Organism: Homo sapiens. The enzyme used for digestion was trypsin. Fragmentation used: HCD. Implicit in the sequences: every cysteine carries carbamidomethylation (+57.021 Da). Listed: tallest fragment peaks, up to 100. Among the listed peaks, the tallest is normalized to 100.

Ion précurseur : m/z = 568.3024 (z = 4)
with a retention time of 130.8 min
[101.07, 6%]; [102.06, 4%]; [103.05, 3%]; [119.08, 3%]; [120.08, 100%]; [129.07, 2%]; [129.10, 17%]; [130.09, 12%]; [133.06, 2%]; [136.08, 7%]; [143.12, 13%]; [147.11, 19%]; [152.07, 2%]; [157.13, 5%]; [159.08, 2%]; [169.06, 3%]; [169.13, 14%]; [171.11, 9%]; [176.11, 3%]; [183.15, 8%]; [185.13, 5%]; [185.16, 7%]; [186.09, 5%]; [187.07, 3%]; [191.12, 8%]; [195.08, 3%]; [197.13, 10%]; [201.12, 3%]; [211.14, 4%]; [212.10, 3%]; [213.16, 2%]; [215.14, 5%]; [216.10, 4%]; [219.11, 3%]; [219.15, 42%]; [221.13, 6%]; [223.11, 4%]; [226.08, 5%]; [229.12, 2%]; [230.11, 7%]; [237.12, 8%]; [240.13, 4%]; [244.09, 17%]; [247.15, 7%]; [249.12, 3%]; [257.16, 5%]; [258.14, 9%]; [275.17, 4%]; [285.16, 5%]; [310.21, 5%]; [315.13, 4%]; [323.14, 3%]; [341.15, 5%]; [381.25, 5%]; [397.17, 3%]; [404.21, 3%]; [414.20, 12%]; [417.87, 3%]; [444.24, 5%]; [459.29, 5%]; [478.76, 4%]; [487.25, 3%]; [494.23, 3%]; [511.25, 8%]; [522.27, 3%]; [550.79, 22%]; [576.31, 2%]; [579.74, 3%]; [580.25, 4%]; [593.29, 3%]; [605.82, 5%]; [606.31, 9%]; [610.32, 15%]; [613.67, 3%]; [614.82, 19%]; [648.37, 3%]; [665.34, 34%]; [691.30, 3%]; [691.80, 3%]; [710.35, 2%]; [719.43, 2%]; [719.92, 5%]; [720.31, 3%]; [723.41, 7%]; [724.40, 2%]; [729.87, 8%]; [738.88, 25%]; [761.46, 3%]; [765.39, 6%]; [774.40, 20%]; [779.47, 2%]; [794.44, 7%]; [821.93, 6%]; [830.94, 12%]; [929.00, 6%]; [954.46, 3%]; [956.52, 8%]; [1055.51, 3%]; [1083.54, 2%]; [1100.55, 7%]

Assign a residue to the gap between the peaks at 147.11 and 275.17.
Taking the difference yields 128.06, in agreement with glutamine (Q), residue mass 128.06.

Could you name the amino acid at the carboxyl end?
K = lysine.

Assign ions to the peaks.
101.07	Q immonium
102.06	E immonium
120.08	F immonium
129.10	y1-18
130.09	y1-17
143.12	a2
147.11	y1
157.13	internal LA-28
159.08	internal DA-28
169.13	internal PV-28
171.11	b2
185.13	internal LA
185.16	internal VL-28
186.09	internal AN
187.07	internal DA
191.12	internal AF-28
197.13	internal PV
212.10	internal TQ-18
213.16	internal VL
216.10	internal NE-28
219.11	internal AF
221.13	internal FT-28
226.08	internal NE-18
230.11	internal TQ
244.09	internal NE
249.12	internal FT
257.16	a3
258.14	y2-17
275.17	y2
285.16	b3
310.21	internal PVL
315.13	internal ANE
323.14	internal NEP-18
341.15	internal NEP
381.25	internal PVLA
397.17	b4-17
414.20	b4
459.29	y4
478.76	y8(2+)
494.23	b5-17
511.25	b5
522.27	y9(2+)
550.79	y10(2+)
593.29	b6-17
605.82	y11-18(2+)
606.31	y11-17(2+)
610.32	b6
614.82	y11(2+)
665.34	y12(2+)
723.41	b7
729.87	y13-18(2+)
738.88	y13(2+)
765.39	y14-18(2+)
774.40	y14(2+)
794.44	b8
821.93	y15-18(2+)
830.94	y15(2+)
929.00	y17(2+)
956.52	y8
1083.54	y10-17

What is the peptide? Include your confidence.
1. VANEPVLAFTQGSPERDALQK (confidence 99%)